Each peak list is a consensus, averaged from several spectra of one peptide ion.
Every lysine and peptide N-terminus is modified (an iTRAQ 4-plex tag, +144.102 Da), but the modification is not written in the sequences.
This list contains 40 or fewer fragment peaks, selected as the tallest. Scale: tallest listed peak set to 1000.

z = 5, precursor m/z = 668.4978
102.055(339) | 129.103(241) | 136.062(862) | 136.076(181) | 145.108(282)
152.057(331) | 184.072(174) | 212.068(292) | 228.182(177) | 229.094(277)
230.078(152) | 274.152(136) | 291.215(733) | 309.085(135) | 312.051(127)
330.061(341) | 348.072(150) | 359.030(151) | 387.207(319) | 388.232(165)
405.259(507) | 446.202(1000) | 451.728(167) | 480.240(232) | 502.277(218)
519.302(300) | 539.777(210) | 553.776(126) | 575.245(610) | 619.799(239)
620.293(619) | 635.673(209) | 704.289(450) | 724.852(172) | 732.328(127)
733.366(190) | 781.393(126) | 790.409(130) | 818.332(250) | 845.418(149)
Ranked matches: {"EGDEENNNNNNNEEINKDDDTNNNK": "90%"}
Modifications: only the fixed ones
Chemical formula: C121[13C]9H204N41[15N]3O59
Calculated mass: 3337.4528 Da
Share of listed intensity explained: 51%
Ion assignments:
446.202: b3
291.215: y1
575.245: b4
405.259: y2
704.289: b5
102.055: immonium E
519.302: y3
145.108: tag ion
229.094: int(NN)
818.332: b6
502.277: y3-NH3
733.366: y10++
724.852: y10-NH3++
388.232: y2-NH3
845.418: y12-H2O++
274.152: b1
781.393: y11-NH3++

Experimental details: organism=Plasmodium falciparum. MS/MS fragmentation: HCD.